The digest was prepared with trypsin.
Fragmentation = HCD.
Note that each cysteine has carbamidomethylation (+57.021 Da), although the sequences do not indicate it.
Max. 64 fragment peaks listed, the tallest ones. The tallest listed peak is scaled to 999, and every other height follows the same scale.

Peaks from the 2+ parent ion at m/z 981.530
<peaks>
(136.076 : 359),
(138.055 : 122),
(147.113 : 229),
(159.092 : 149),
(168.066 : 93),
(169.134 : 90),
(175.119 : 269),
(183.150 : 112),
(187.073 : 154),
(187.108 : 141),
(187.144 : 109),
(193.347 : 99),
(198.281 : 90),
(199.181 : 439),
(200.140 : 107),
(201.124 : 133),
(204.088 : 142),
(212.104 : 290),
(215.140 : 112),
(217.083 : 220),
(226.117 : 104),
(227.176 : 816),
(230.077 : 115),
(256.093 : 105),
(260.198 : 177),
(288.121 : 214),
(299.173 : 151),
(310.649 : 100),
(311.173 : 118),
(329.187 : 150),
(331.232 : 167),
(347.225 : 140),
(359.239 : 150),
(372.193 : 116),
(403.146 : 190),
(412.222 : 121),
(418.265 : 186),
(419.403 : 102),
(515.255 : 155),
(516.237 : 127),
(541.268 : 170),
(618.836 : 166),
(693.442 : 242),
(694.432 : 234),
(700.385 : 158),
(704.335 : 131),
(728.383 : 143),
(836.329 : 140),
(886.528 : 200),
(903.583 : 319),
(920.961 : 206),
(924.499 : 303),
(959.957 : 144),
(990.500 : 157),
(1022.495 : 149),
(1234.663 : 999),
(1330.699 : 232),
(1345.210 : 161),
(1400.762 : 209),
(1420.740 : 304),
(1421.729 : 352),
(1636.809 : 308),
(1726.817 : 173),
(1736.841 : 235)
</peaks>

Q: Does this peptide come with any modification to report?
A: No modification to report.

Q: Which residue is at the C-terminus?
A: That is lysine (K).

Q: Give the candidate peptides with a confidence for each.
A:
1) ILVDTGEPNVTEYISALK, high, 99%

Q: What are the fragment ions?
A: {"147.113": "y1", "260.198": "y2", "331.232": "y3", "418.265": "y4", "924.499": "y8", "1234.663": "y11", "1420.740": "y13", "1636.809": "y15", "227.176": "b2", "728.383": "b7", "199.181": "a2", "700.385": "a7", "288.121": "int(TGE)", "311.173": "int(PNV)", "403.146": "int(DTGE)", "412.222": "int(PNVT)", "136.076": "Y immonium"}

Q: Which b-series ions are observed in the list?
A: b2 and b7.

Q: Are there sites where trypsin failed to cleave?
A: No site was missed.

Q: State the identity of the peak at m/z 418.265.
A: It is y4 at m/z 418.265: the last 4 residues (SALK), charge 1+.